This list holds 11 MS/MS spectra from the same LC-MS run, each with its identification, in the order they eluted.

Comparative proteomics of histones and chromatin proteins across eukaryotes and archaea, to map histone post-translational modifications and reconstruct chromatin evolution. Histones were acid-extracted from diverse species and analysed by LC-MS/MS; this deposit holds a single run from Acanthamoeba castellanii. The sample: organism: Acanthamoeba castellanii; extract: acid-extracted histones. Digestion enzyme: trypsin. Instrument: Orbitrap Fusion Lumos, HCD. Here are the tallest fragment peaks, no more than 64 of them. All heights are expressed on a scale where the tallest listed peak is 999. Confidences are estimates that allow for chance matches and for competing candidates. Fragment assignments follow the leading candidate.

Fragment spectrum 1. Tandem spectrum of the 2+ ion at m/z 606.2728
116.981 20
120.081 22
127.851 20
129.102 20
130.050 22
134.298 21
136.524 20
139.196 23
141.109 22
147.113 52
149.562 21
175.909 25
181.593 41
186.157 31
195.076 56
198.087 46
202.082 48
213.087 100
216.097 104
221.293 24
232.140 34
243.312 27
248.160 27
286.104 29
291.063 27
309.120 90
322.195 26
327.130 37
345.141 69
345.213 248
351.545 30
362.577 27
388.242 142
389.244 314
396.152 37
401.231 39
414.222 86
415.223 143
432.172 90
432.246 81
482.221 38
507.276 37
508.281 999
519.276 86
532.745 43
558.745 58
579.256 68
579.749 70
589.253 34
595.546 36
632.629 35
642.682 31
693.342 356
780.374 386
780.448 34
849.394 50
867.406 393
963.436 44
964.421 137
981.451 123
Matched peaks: 867.406 = y9+, 780.374 = y8+, 693.342 = y7+, 345.213 = y3+, 415.223 = y4-NH3+, 964.421 = y10-NH3+, 981.451 = y10+, 216.097 = TN internal, 213.087 = b2-H2O+, 432.172 = b4+, 519.276 = y5+, 432.246 = y4+, 345.141 = b3+, 147.113 = y1+, 849.394 = y9-H2O+, 202.082 = NS internal, 198.087 = TN-H2O internal, 963.436 = y10-H2O+, 532.745 = y11-H2O++, 482.221 = y10-H2O++, 327.130 = b3-H2O+, 248.160 = y2+, 130.050 = b1+, 129.102 = y1-H2O+
Assignment: (ac)-STNSSSSSSPTK
ID confidence: 99%
Explained intensity: 51% | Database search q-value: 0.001

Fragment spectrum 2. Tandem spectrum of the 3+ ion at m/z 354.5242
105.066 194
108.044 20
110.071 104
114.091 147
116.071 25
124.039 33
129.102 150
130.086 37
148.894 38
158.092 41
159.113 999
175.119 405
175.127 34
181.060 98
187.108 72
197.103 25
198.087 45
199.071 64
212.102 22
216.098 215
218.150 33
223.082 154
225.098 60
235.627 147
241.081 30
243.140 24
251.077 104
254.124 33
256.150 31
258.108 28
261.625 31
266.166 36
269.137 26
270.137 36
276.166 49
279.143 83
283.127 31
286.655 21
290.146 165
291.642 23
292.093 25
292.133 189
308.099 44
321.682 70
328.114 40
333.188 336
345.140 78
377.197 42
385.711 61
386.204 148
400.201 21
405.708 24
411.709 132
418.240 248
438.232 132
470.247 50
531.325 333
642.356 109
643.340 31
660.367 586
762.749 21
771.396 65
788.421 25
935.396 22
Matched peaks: 159.113 = a2+, 660.367 = y5+, 175.119 = y1+, 531.325 = y4+, 418.240 = y3+, 216.098 = SQ internal, 290.146 = y2+, 386.204 = y6-NH3++, 438.232 = y7++, 642.356 = y5-H2O+, 345.140 = SQE internal, 187.108 = b2+, 321.682 = y5-H2O++, 771.396 = y6-NH3+, 385.711 = y6-H2O++, 198.087 = SQ-H2O internal, 158.092 = y1-NH3+, 266.166 = y4++, 643.340 = y5-NH3+, 258.108 = QE internal, 788.421 = y6+
Assignment: SVSQELKDR
ID confidence: 99%
Explained intensity: 58% | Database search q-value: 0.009

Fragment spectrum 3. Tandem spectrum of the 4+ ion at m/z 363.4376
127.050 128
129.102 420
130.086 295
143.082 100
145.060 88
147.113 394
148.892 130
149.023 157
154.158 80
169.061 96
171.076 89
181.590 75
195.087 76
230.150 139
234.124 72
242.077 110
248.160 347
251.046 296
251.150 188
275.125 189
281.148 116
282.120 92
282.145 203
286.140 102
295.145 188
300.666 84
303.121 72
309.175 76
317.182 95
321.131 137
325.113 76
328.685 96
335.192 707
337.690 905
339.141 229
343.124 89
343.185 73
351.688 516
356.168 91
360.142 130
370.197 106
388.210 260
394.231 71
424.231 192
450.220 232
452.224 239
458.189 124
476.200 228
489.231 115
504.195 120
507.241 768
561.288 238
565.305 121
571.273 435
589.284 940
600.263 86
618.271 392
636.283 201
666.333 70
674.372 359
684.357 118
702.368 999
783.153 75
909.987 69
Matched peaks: 702.368 = b7+, 589.284 = b6+, 507.241 = y5+, 335.192 = y3+, 351.688 = b7++, 571.273 = b6-H2O+, 129.102 = y1-H2O+, 147.113 = y1+, 618.271 = y6-H2O+, 674.372 = a7+, 248.160 = y2+, 130.086 = y1-NH3+, 388.210 = b3+, 561.288 = a6+, 450.220 = y4+, 339.141 = HGSG internal, 636.283 = y6+, 275.125 = HH internal, 295.145 = b6++, 251.150 = b2+, 230.150 = y2-H2O+, 127.050 = GS-H2O internal, 684.357 = b7-H2O+, 489.231 = y5-H2O+, 370.197 = b3-H2O+, 286.140 = b6-H2O++, 317.182 = y3-H2O+, 282.120 = HGS internal, 145.060 = GS internal, 195.087 = HG internal
Assignment: IHHGSGLLEGDSTK
ID confidence: 99%
Explained intensity: 66% | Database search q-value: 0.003

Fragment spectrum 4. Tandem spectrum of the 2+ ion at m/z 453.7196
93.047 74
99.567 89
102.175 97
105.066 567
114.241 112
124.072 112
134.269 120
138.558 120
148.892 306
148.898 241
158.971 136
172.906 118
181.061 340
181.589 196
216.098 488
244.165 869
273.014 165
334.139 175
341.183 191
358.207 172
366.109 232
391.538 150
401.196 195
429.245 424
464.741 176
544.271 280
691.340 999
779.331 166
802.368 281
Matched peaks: 691.340 = y6+, 244.165 = y2+, 216.098 = b2+, 429.245 = y4+, 802.368 = y7-NH3+, 544.271 = y5+, 401.196 = y7-H2O++, 341.183 = y3-NH3+, 334.139 = FDA internal, 358.207 = y3+
Assignment: SQFDANPK
ID confidence: 95%
Explained intensity: 54% | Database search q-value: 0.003

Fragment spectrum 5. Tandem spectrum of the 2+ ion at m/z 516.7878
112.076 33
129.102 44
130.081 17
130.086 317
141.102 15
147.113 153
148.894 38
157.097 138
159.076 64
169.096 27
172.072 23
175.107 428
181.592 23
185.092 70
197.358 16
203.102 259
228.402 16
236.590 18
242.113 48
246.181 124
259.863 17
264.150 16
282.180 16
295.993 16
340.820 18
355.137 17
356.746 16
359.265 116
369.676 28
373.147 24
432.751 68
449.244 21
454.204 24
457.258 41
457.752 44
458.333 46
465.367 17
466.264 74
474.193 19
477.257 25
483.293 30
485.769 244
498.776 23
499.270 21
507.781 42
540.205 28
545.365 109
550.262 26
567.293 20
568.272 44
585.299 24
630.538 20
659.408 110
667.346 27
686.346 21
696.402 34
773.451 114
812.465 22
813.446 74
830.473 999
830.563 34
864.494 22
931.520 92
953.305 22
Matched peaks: 830.473 = y8+, 175.107 = a2+, 130.086 = y1-NH3+, 203.102 = b2+, 147.113 = y1+, 246.181 = y2+, 359.265 = y3+, 773.451 = y7+, 659.408 = y6+, 545.365 = y5+, 931.520 = y9+, 466.264 = y9++, 813.446 = y8-NH3+, 185.092 = b2-H2O+, 159.076 = TG internal, 242.113 = b3-H2O+, 458.333 = y4+, 129.102 = y1-H2O+, 457.752 = y9-NH3++, 507.781 = precursor-H2O++, 457.258 = y9-H2O++, 373.147 = GNNS internal, 172.072 = GN internal, 812.465 = y8-H2O+
Assignment: TTGNNSVLVK
ID confidence: 99%
Explained intensity: 73% | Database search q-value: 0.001

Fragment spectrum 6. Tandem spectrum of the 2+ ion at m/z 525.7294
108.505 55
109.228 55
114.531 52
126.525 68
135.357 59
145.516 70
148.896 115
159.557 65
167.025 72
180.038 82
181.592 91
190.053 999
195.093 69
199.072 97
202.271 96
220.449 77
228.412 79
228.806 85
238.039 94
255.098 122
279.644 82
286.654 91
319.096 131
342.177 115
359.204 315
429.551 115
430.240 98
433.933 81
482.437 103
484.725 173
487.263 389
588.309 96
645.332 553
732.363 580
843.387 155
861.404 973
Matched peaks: 190.053 = b1+, 861.404 = y9+, 732.363 = y8+, 645.332 = y7+, 487.263 = y5+, 359.204 = y3+, 843.387 = y9-H2O+, 319.096 = b2+, 255.098 = b2-CH4SO+, 342.177 = y3-NH3+, 430.240 = y4+, 588.309 = y6+
Assignment: (ac)-M(ox)ESGTGAPSR
ID confidence: 99%
Explained intensity: 69% | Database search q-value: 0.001

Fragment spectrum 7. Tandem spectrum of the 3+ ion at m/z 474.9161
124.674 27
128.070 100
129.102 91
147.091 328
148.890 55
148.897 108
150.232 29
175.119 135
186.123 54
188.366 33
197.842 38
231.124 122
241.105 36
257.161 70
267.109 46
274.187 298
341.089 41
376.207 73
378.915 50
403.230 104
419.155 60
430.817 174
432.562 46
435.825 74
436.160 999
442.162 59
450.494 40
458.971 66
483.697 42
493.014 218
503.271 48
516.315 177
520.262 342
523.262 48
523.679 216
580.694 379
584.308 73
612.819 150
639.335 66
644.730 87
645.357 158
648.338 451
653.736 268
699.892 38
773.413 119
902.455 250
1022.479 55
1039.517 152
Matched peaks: 520.262 = y8++, 274.187 = y2+, 902.455 = y7+, 516.315 = y4+, 645.357 = y5+, 1039.517 = y8+, 175.119 = y1+, 773.413 = y6+, 403.230 = y3+, 257.161 = y2-NH3+, 503.271 = b5-H2O+
Assignment: (ac)-AAGK(me)HEQEIEVR
ID confidence: 99%
Explained intensity: 28% | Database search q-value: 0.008

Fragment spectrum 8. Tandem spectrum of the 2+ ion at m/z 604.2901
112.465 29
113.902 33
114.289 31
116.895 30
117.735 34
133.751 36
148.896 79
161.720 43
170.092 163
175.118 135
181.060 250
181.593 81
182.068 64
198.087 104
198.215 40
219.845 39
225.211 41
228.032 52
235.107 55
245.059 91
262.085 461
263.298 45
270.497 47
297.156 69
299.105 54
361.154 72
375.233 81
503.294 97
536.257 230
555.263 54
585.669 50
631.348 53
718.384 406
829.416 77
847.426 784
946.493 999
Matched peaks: 946.493 = y8+, 847.426 = y7+, 262.085 = b2+, 718.384 = y6+, 175.118 = y1+, 198.087 = b2-CH4SO+, 503.294 = y4+, 245.059 = b2-NH3+, 375.233 = y3+, 829.416 = y7-H2O+, 361.154 = b3+, 297.156 = b3-CH4SO+, 631.348 = y5+
Assignment: NM(ox)VESQQSIR
ID confidence: 99%
Explained intensity: 68% | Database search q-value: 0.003

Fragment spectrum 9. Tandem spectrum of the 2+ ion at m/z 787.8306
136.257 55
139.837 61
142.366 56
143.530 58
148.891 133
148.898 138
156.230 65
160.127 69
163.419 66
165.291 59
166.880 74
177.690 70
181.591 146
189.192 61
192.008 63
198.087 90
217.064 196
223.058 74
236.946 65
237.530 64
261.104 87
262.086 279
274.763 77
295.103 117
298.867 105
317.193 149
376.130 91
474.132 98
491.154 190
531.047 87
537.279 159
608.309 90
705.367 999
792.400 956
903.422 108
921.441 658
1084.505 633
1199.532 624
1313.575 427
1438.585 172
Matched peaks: 705.367 = y7+, 792.400 = y8+, 921.441 = y9+, 1084.505 = y10+, 1199.532 = y11+, 1313.575 = y12+, 262.086 = b2+, 491.154 = b4+, 537.279 = y5+, 317.193 = y3+, 474.132 = b4-NH3+, 376.130 = b3+, 608.309 = y6+, 198.087 = b2-CH4SO+
Assignment: M(ox)NNDYESPAGYAAR
ID confidence: 99%
Explained intensity: 70% | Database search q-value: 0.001

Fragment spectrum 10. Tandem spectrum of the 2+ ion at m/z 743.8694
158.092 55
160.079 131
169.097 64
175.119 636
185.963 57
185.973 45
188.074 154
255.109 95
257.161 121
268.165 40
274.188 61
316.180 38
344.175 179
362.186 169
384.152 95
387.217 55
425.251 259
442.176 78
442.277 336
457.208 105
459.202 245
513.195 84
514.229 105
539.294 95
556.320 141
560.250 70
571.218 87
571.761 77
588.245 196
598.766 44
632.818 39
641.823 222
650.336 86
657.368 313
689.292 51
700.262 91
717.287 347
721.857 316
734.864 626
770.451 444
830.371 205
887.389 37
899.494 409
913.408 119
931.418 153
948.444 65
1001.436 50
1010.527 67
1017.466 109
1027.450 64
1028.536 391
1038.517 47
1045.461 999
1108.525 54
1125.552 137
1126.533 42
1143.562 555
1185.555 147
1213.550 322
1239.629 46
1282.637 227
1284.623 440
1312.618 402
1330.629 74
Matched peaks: 1045.461 = b8+, 175.119 = y1+, 734.864 = precursor-H2O++, 1143.562 = y10+, 770.451 = y7+, 1284.623 = a11+, 899.494 = y8+, 1312.618 = b11+, 1028.536 = y9+, 717.287 = b5+, 442.277 = y4+, 1213.550 = b10+, 657.368 = y6+, 425.251 = y4-NH3+, 459.202 = b3+, 830.371 = b6+, 588.245 = b4+, 344.175 = b2+, 931.418 = b7+, 1185.555 = a10+, 556.320 = y5+, 1125.552 = y10-H2O+, 257.161 = y2-NH3+, 913.408 = b7-H2O+, 1017.466 = a8+, 514.229 = b8-H2O++, 457.208 = b7-H2O++, 539.294 = y5-NH3+, 700.262 = b5-NH3+, 571.218 = b4-NH3+, 442.176 = b3-NH3+, 571.761 = b9++, 560.250 = a4+, 1010.527 = y9-H2O+, 169.097 = PA internal, 1027.450 = b8-H2O+, 274.188 = y2+, 158.092 = y1-NH3+, 689.292 = a5+, 598.766 = b10-NH3++, 1126.533 = y10-NH3+, 268.165 = PAV internal, 316.180 = a2+
Assignment: (ac)-MR(me)DEELTNPAVR
ID confidence: 99%
Explained intensity: 82% | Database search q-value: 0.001

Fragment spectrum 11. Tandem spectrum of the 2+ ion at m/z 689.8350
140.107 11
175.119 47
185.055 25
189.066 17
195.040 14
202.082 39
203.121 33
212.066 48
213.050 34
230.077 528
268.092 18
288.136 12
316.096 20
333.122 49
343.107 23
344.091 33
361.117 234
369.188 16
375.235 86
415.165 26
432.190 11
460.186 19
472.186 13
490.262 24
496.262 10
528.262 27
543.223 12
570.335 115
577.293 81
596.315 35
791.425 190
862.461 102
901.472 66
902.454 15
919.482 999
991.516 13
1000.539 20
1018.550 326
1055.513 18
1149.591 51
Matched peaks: 919.482 = y9+, 230.077 = b2+, 1018.550 = y10+, 361.117 = b3+, 791.425 = y7+, 862.461 = y8+, 375.235 = y3+, 577.293 = y5+, 901.472 = y9-H2O+, 1149.591 = y11+, 333.122 = a3+, 212.066 = b2-H2O+, 175.119 = y1+, 202.082 = a2+, 213.050 = b2-NH3+, 344.091 = b3-NH3+, 490.262 = y4+, 343.107 = b3-H2O+, 1000.539 = y10-H2O+, 460.186 = b4+, 902.454 = y9-NH3+, 288.136 = MVG internal, 432.190 = a4+
Assignment: DNMVGATLSDSLR
ID confidence: 99%
Explained intensity: 88% | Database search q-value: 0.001